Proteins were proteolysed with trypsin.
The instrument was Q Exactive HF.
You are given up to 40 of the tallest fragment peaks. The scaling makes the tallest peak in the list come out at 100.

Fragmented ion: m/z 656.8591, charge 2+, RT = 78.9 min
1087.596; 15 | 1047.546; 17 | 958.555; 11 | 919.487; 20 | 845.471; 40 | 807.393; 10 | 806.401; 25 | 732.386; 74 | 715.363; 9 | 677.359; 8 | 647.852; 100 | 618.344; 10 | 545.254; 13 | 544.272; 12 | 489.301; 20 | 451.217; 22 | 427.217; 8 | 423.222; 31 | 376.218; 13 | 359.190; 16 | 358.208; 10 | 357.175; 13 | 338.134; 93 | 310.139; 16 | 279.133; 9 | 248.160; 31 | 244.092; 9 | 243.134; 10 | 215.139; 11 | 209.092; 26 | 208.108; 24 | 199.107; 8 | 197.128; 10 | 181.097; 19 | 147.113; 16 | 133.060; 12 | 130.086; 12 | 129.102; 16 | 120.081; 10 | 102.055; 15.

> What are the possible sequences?
  QPELINELQTK, 99%

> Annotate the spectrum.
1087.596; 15 y9 | 1047.546; 17 b9-H2O | 958.555; 11 y8 | 919.487; 20 b8-H2O | 845.471; 40 y7 | 807.393; 10 b7-NH3 | 806.401; 25 b7-H2O | 732.386; 74 y6 | 715.363; 9 y6-NH3 | 677.359; 8 b6-H2O | 647.852; 100 precursor-H2O^2+ | 618.344; 10 y5 | 545.254; 13 n/a | 544.272; 12 n/a | 489.301; 20 y4 | 451.217; 22 b4-NH3 | 427.217; 8 n/a | 423.222; 31 n/a | 376.218; 13 y3 | 359.190; 16 y3-NH3 | 358.208; 10 y3-H2O | 357.175; 13 int. INE | 338.134; 93 b3-NH3 | 310.139; 16 n/a | 279.133; 9 n/a | 248.160; 31 y2 | 244.092; 9 int. NE | 243.134; 10 int. EL | 215.139; 11 int. EL-CO | 209.092; 26 b2-NH3 | 208.108; 24 b2-H2O | 199.107; 8 n/a | 197.128; 10 n/a | 181.097; 19 n/a | 147.113; 16 y1 | 133.060; 12 n/a | 130.086; 12 y1-NH3 | 129.102; 16 y1-H2O | 120.081; 10 n/a | 102.055; 15 Imm-E.

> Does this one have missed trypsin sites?
Missed sites: 0.

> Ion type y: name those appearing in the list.
y1, y2, y3, y4, y5, y6, y7, y8 and y9.

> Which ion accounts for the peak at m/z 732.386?
m/z 732.386: y6, the last 6 residues (NELQTK), charge 1+.